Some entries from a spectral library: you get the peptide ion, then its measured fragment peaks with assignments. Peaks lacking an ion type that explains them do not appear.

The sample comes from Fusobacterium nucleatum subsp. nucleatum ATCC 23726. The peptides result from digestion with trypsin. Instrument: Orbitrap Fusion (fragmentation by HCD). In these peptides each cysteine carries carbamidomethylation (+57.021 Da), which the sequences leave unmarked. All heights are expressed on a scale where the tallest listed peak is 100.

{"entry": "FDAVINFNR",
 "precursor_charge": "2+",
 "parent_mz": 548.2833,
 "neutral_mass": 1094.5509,
 "msms": [[663.358, 100.00, "y5"], [263.103, 81.20, "b2"], [120.080, 67.29, "F immonium"], [334.140, 56.05, "b3"], [833.463, 45.78, "y7"], [550.275, 43.46, "y4"], [762.425, 30.42, "y6"], [235.108, 26.54, "a2"], [948.488, 22.39, "y8"], [175.118, 12.18, "y1"], [436.230, 11.27, "y3"], [143.117, 10.13, "AV-CO internal"], [533.249, 9.01, "y4-NH3"], [286.141, 8.17, "DAV internal"], [272.136, 7.89, "y2-NH3"], [646.339, 7.25, "y5-NH3"], [405.214, 7.24, "a4"], [419.204, 6.84, "y3-NH3"], [228.134, 5.26, "IN internal"], [187.071, 5.16, "DA internal"], [289.163, 4.49, "y2"], [171.112, 4.33, "AV internal"], [185.164, 3.74, "VI-CO internal"], [816.447, 3.30, "y7-NH3"], [213.160, 3.18, "VI internal"], [306.148, 3.07, "a3"], [433.210, 3.02, "b4"]]}
Probability: 0.99